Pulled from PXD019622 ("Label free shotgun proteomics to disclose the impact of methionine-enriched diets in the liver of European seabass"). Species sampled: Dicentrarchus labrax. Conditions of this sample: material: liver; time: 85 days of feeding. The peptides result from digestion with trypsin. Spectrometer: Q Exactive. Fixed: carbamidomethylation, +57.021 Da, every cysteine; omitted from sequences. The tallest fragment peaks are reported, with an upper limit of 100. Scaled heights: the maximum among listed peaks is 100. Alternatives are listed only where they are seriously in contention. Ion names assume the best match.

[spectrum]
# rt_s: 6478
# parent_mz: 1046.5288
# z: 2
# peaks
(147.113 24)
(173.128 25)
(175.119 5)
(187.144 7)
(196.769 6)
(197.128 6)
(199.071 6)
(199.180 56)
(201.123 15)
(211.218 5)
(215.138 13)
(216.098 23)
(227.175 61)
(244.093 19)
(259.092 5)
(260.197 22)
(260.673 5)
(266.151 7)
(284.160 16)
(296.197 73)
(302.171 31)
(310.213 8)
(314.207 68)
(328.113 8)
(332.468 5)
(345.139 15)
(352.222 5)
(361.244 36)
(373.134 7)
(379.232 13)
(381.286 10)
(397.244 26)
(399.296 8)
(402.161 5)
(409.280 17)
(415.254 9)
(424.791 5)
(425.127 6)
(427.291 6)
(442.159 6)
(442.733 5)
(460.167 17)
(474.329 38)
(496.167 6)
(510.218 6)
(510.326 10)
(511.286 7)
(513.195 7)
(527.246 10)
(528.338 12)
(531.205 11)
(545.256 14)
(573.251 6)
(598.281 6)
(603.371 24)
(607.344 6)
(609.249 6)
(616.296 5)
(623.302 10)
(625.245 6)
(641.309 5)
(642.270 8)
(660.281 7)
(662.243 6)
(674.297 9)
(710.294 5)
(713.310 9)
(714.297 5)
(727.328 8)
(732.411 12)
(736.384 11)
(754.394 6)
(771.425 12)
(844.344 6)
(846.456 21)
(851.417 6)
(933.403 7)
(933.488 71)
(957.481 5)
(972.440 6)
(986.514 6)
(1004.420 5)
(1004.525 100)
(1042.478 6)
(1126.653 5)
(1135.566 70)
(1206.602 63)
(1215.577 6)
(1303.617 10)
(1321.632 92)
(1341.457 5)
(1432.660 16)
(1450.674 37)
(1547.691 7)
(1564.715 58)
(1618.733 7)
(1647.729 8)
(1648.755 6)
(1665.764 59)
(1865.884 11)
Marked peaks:
m/z 147.113: y1 +K
m/z 260.197: y2 +I
m/z 361.244: y3 +T
m/z 474.329: y4 +L
m/z 603.371: y5 +E
m/z 732.411: y6 +E
m/z 846.456: y7 +N
m/z 933.488: y8 +S
m/z 1004.525: y9 +A
m/z 1135.566: y10 +M
m/z 1206.602: y11 +A
m/z 1321.632: y12 +D
m/z 1450.674: y13 +E
m/z 1564.715: y14 +N
m/z 1665.764: y15 +T
m/z 1865.884: y17 +SL
m/z 227.175: b2 +LL
m/z 314.207: b3 +S
m/z 427.291: b4 +L
m/z 528.338: b5 +T
m/z 771.425: b7 +NE
m/z 957.481: b9 +DA
m/z 1618.733: b15
m/z 986.514: y9-H2O
m/z 1303.617: y12-H2O
m/z 1432.660: y13-H2O
m/z 1547.691: y14-NH3
m/z 296.197: b3-H2O
m/z 409.280: b4-H2O
m/z 510.326: b5-H2O
m/z 754.394: b7-NH3
m/z 199.180: a2
m/z 399.296: a4
m/z 173.128: int(LS-CO)
m/z 187.144: int(LT-CO)
m/z 197.128: int(LT-H2O)
m/z 201.123: int(LS)
m/z 215.138: int(LT)
m/z 216.098: int(TN)
m/z 244.093: int(NE)
m/z 259.092: int(EE)
m/z 284.160: int(SLT-H2O)
m/z 302.171: int(SLT)
m/z 345.139: int(TNE)
m/z 373.134: int(NEE)
m/z 402.161: int(ASNE)
m/z 415.254: int(LSLT)
m/z 460.167: int(TNED)
Potential peptides:
  LLSLTNEDAMASNEELTIK, firm
PTMs: none
Calculated mass: 2091.0406 Da
Precursor error: +1.2 ppm
Intensity explained: 78%
Bonds covered: 17 of 18
Order taken from the database: none